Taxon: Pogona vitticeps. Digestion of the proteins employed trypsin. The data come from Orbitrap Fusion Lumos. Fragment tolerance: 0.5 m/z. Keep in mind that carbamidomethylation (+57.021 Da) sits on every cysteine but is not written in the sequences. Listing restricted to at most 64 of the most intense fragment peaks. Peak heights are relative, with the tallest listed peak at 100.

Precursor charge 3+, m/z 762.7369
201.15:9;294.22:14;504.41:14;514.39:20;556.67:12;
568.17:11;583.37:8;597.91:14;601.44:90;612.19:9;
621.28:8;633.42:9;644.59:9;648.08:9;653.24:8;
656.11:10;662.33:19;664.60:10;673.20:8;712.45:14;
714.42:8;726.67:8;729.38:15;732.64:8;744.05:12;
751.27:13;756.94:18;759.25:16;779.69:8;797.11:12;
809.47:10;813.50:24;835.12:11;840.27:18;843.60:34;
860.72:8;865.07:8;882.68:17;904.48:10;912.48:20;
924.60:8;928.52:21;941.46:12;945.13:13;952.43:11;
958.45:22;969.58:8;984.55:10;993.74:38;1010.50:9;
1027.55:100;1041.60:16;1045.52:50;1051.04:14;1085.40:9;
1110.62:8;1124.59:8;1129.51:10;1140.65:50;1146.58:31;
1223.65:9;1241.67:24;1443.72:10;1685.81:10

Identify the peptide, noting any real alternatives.
  VSLERLDVDLTSDNQPPIFK, near certain

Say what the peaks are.
294.22 = y2, 504.41 = y4, 601.44 = y5, 729.38 = y6, 958.45 = y8, 1045.52 = y9, 1146.58 = y10, 993.74 = y17++, 1051.04 = y18++, 813.50 = b7, 912.48 = b8, 1027.55 = b9, 514.39 = b9++, 1140.65 = b10, 1241.67 = b11, 1443.72 = b13, 779.69 = b14++, 1685.81 = b15, 583.37 = y5-H2O, 712.45 = y6-NH3, 941.46 = y8-NH3, 1041.60 = y18-H2O++, 1010.50 = b9-NH3, 1223.65 = b11-H2O, 621.28 = b11++ or y11-H2O++, 843.60 = b15++ or y7, 756.94 = parent-H2O+++

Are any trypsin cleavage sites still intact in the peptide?
Yes, 1: after R5.